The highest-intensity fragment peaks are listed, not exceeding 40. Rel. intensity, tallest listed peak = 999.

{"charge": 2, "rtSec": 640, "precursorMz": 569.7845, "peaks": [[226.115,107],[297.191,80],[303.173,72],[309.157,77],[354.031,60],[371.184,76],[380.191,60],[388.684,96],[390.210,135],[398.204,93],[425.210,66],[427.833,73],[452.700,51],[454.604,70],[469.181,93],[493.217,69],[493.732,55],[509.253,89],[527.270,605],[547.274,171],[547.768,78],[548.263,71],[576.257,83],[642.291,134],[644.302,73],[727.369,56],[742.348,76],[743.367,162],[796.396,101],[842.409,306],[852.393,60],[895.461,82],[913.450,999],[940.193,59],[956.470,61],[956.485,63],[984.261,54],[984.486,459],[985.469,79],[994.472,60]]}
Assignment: (+57.02)-PAATVDHSQR [80%]
Marked peaks: [(226.12, "b2"), (303.17, "y2"), (371.18, "y6++"), (380.19, "b4-H2O"), (390.21, "y3"), (398.20, "b4"), (509.25, "y4-H2O"), (527.27, "y4"), (642.29, "y5"), (842.41, "y7"), (913.45, "y8"), (984.49, "y9")]

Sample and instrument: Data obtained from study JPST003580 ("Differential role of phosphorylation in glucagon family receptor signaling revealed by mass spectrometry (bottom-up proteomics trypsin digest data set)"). The specimen is from Homo sapiens. Sample conditions: strain: FreeStyle 293-F; material: cells; treatment: glucagon (1-29); dose: 1 µM; time: 10 min. The enzyme used for digestion was trypsin.